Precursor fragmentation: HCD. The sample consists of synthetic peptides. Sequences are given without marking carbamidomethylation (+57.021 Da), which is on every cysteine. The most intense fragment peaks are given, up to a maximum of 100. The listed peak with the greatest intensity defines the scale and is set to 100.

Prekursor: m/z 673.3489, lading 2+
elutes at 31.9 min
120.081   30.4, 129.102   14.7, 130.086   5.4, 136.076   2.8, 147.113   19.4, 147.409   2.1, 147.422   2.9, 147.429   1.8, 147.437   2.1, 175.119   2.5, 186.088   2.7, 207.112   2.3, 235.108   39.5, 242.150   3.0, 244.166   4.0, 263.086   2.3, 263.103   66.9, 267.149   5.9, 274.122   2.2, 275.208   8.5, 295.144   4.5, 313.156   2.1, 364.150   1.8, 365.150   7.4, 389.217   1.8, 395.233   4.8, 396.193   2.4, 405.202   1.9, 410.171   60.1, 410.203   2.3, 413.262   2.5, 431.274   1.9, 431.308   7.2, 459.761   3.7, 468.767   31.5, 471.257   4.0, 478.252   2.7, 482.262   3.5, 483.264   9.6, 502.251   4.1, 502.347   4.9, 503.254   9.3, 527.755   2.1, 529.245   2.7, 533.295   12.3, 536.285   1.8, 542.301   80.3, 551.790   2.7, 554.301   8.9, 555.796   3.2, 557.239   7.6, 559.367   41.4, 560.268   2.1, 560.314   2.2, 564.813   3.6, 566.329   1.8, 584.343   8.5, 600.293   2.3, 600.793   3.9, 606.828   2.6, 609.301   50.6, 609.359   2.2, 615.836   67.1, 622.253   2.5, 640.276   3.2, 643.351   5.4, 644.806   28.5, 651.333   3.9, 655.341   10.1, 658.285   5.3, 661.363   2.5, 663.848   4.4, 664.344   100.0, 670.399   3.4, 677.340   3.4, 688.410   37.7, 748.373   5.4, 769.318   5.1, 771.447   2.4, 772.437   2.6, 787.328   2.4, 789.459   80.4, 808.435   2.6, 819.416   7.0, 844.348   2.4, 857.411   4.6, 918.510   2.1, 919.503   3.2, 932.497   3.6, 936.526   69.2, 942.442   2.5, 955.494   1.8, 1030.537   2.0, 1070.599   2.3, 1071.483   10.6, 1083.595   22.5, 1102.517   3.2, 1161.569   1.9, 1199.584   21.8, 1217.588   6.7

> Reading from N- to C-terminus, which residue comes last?
Lysine (K)

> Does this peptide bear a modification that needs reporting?
No, there is none to report.

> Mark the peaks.
m/z 147.113: y1
m/z 275.208: y2
m/z 431.308: y3
m/z 502.347: y4
m/z 559.367: y5
m/z 688.410: y6
m/z 789.459: y7
m/z 395.233: y7^2
m/z 936.526: y8
m/z 468.767: y8^2
m/z 1083.595: y9
m/z 542.301: y9^2
m/z 615.836: y10^2
m/z 263.103: b2
m/z 410.171: b3
m/z 557.239: b4
m/z 658.285: b5
m/z 787.328: b6
m/z 844.348: b7
m/z 1071.483: b9
m/z 1199.584: b10
m/z 600.293: b10^2
m/z 129.102: y1-H2O
m/z 130.086: y1-NH3
m/z 670.399: y6-H2O
m/z 771.447: y7-H2O
m/z 772.437: y7-NH3
m/z 918.510: y8-H2O
m/z 919.503: y8-NH3
m/z 459.761: y8-H2O^2
m/z 533.295: y9-H2O^2
m/z 606.828: y10-H2O^2
m/z 640.276: b5-H2O
m/z 769.318: b6-H2O
m/z 235.108: a2
m/z 529.245: a4
m/z 664.344: precursor-H2O^2
m/z 267.149: int FF-CO
m/z 295.144: int FF
m/z 396.193: int FFT
m/z 413.262: int GARK
m/z 120.081: imm(F)

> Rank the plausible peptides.
DFFFTEGARKK
Confidence: very strong, 99%
Runners-up: none

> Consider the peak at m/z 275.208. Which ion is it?
m/z 275.208: y2, the last 2 residues (KK), charge 1+.